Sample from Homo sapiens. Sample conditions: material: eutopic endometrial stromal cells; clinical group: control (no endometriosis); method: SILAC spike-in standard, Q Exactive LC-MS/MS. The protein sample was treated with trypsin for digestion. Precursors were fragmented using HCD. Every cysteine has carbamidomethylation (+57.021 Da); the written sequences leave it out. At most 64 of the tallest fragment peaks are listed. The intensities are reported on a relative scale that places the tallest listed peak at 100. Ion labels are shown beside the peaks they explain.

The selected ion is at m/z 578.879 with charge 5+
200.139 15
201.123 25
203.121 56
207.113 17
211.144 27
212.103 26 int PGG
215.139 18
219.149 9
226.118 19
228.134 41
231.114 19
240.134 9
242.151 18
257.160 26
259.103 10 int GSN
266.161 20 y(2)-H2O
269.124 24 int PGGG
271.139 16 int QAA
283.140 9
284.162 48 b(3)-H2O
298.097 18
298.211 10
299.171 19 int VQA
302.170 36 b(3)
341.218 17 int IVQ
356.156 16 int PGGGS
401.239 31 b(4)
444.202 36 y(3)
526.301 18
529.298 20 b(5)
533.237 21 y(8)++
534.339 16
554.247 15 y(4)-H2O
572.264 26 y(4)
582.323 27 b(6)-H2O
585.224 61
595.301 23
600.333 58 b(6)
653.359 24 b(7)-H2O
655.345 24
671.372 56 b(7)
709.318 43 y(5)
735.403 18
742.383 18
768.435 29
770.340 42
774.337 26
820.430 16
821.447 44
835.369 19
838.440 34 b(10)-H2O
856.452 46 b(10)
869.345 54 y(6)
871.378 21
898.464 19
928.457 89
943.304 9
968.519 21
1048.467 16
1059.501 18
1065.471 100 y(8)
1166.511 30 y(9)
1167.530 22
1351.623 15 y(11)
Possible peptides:
1) TSIVQAAAGGVPGGGSNN(deam)GKTPVCHQCHK (0.80)
2) TSIVQAAAGGVPGGGSN(deam)NGKTPVCHQCHK (0.10)
Same sequence; the site is what is uncertain.
Protein match: PDZ and LIM domain protein 7 (PDLIM7, Q9NR12)
Position in protein: 259-287
Observed mass: 2889.359 Da